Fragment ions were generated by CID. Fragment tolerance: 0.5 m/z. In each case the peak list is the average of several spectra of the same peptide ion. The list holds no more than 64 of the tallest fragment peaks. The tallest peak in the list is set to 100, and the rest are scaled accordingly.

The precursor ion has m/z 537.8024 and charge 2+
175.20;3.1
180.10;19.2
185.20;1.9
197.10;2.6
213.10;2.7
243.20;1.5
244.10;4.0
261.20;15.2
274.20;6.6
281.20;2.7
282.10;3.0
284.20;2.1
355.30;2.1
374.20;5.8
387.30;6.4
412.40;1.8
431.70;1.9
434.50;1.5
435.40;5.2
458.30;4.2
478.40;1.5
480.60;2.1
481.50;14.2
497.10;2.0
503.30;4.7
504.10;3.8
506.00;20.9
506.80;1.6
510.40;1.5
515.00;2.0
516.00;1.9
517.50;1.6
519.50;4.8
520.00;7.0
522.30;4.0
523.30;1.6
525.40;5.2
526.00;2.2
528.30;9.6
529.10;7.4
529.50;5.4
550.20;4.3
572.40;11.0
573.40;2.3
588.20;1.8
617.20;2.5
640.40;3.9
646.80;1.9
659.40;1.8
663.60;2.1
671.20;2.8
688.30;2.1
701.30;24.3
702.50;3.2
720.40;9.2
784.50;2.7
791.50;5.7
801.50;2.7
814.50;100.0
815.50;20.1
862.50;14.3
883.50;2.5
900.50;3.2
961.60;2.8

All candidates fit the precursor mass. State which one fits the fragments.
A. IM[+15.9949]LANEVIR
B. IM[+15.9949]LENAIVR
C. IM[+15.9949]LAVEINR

B
b and y ions matched to peaks: 11 for A, 16 for B and 8 for C.

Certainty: 99%
Ion assignments: y7 (814.50) | y6 (701.30) | y7 isotope (815.50) | b2 (261.20) | y8++ (481.50) | y5 (572.40) | y2 (274.20) | y3 (387.30) | b3 (374.20) | b4 (503.30) | y4 (458.30) | b8 (900.50) | y1 (175.20) | y8 (961.60) | b7-NH3 (784.50) | b7 (801.50) | b8-NH3 (883.50) | b5 (617.20) | y5 isotope (573.40) | b6 (688.30)